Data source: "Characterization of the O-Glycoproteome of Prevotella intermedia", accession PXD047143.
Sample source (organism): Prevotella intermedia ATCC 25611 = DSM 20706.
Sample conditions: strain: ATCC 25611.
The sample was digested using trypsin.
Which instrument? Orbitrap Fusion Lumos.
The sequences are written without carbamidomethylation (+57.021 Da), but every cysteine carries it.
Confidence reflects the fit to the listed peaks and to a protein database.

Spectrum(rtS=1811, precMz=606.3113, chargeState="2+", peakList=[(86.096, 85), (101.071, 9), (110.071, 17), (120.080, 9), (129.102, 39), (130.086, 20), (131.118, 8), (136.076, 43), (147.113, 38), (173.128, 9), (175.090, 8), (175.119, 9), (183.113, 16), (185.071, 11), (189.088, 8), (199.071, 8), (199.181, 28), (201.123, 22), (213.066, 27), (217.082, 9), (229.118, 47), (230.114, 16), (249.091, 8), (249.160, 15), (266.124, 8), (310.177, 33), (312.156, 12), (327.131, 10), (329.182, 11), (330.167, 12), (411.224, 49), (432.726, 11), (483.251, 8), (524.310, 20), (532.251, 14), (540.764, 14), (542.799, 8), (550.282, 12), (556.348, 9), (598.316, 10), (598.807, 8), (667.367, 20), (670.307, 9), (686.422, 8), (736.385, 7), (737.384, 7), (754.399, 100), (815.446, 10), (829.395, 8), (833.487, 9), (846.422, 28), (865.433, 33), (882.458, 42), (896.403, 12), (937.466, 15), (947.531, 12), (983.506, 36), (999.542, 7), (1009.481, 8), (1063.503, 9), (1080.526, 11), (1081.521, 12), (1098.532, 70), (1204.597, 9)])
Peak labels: 86.096 = L/I immonium | 101.071 = Q immonium | 129.102 = y1-H2O | 130.086 = y1-NH3 | 136.076 = Y immonium | 147.113 = y1 | 189.088 = internal-DT-CO | 199.071 = internal-DT-H2O | 201.123 = a2 | 217.082 = internal-DT | 229.118 = b2 | 230.114 = internal-TQ | 310.177 = y2 | 312.156 = b3-H2O | 330.167 = b3 | 411.224 = y3 | 432.726 = y7-H2O 2+ | 483.251 = y8-H2O 2+ | 524.310 = y4 | 540.764 = y9-H2O 2+ | 667.367 = y5 | 670.307 = b6-H2O | 736.385 = y6-H2O | 754.399 = y6 | 865.433 = y7-NH3 | 882.458 = y7 | 983.506 = y8 | 1080.526 = y9-H2O | 1081.521 = y9-H2O M+1 | 1098.532 = y9
Best candidate: LDTQSE[Methyl]ITYK, 90%
Mods: methylation on E6 | Elemental formula: C53H86N12O20 | Monoisotopic mass: 1210.6081 Da | Share of listed intensity explained: 68% | Neutral mass: 1210.608 Da | Order not shown by the fragments: none